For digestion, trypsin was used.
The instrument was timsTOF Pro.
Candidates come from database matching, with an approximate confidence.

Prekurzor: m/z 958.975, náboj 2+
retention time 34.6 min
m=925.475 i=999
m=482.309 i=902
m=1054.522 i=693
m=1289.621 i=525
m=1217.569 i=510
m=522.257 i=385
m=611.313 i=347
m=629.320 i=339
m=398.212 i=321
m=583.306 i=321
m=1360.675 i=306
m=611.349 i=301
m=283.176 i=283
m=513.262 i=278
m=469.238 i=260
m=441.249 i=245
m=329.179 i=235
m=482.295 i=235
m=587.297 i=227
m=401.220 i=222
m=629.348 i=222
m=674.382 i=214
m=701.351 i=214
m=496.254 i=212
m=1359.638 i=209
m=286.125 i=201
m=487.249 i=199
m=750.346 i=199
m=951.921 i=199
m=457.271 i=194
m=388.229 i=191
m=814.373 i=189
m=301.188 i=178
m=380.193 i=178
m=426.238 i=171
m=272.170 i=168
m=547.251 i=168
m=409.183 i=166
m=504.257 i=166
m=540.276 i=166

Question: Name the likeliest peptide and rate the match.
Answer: {"GGTLSAAAAYEAENEPLPR": "confident"}

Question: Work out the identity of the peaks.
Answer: y2 (272.170), a4 (301.188), b4 (329.179), b6-H2O (469.238), y4 (482.309), b6 (487.249), b7-H2O (540.276), b8-H2O (611.313), y5 (611.349), b8 (629.320), y8 (925.475), y9 (1054.522), y10 (1217.569), y12 (1359.638)